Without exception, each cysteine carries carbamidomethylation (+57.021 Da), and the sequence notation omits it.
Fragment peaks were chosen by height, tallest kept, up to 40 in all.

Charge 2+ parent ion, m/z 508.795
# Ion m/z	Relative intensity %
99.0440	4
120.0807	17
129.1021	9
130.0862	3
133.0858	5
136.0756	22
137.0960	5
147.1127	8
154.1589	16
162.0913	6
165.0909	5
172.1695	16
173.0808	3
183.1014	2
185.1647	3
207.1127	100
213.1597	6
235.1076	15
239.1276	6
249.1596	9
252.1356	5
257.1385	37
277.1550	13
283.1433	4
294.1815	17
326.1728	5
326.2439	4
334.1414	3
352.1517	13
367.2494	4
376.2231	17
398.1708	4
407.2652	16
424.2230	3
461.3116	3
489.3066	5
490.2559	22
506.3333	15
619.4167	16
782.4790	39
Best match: SFYIVLFK (confident, 99%)
PTMs: none; Formula: C53H77N9O11; Monoisotopic mass: 1015.5743 Da; Intensity explained: 66%; Cleavages seen: 6 of 7; Species: Drosophila melanogaster; Observed mass: 1015.575 Da; Order not shown by the fragments: S1-F2
Marked peaks:
Imm-F	120.0807
y1-H2O	129.1021
y1-NH3	130.0862
Imm-Y	136.0756
y1	147.1127
IV-CO internal	185.1647
a2	207.1127
IV internal	213.1597
b2	235.1076
y2-NH3	277.1550
y2	294.1815
IVL internal	326.2439
YIV internal	376.2231
b3	398.1708
y3	407.2652
FYI internal	424.2230
y4-NH3	489.3066
y4	506.3333
y5	619.4167
y6	782.4790

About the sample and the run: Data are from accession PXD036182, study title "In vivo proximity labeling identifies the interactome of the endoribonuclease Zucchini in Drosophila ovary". Organism of origin: Drosophila melanogaster. Sample conditions: material: ovary; genotype: transgenic Zucchini-TurboID; treatment: bait: Zucchini-TurboID; extract: streptavidin-enriched biotinylated peptides. The proteins were cleaved with trypsin. Data were collected with HCD fragmentation on Orbitrap Eclipse.